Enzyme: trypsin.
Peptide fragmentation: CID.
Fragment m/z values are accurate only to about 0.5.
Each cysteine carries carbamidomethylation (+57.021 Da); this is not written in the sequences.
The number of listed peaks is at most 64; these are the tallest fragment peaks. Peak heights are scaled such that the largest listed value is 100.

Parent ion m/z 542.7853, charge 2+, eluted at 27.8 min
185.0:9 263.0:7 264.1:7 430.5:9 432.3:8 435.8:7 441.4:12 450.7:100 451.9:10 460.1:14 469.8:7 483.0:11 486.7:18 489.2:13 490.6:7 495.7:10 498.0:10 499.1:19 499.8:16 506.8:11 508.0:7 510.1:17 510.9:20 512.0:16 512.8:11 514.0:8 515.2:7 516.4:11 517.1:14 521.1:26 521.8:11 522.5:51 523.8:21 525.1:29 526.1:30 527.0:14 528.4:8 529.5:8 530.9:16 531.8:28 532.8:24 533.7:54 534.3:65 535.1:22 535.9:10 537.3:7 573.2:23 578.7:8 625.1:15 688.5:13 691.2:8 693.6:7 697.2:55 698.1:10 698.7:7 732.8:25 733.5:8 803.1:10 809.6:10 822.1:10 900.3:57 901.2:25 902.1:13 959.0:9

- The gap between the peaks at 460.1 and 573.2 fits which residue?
  gap=113.1; residue=leucine or isoleucine (L/I); residue mass=113.1

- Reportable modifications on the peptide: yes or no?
  No.

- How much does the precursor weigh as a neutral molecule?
  It comes to 1083.556 Da, via (m/z − 1.00728) × 2.

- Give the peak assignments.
  185.0: b2, 450.7: y8^2, 460.1: y4, 499.1: y9^2, 533.7: p-H2O^2, 573.2: y5, 625.1: b6, 803.1: y7, 900.3: y8, 901.2: y8 M+1

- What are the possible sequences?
  SPPTELPTSR 95%

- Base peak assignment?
  The m/z 450.7 peak is y8^2, meaning the last 8 residues (PTELPTSR), charge 2+.